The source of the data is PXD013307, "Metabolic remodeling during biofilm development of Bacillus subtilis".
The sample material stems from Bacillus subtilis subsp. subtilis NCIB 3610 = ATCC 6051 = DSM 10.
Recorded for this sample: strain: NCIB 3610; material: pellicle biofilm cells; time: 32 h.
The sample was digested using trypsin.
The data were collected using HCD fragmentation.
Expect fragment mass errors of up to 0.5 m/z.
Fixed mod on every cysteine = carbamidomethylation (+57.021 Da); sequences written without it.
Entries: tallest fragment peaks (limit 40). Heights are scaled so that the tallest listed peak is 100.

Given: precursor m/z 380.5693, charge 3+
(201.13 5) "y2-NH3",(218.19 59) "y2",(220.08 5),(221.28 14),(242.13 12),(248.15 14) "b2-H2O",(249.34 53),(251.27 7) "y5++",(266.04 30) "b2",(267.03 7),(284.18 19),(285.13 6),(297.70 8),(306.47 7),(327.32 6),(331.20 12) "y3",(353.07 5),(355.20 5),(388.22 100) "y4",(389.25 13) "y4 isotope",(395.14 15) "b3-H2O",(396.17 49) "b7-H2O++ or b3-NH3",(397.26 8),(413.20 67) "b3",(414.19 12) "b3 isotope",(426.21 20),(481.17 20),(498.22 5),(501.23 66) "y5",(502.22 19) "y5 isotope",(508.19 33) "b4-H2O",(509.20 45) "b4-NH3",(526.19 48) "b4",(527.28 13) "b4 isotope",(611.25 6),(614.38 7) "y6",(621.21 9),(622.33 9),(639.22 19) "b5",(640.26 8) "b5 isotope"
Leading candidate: QHFLILGLAK (99%)
PTMs: none; Formula: C55H90N14O12; Monoisotopic mass: 1138.6863 Da; Source protein: UDP-N-acetylmuramoylalanine--D-glutamate ligase (murD, Q03522); Location: 10-19; Residues the ladder does not order: Q1-H2, A9-K10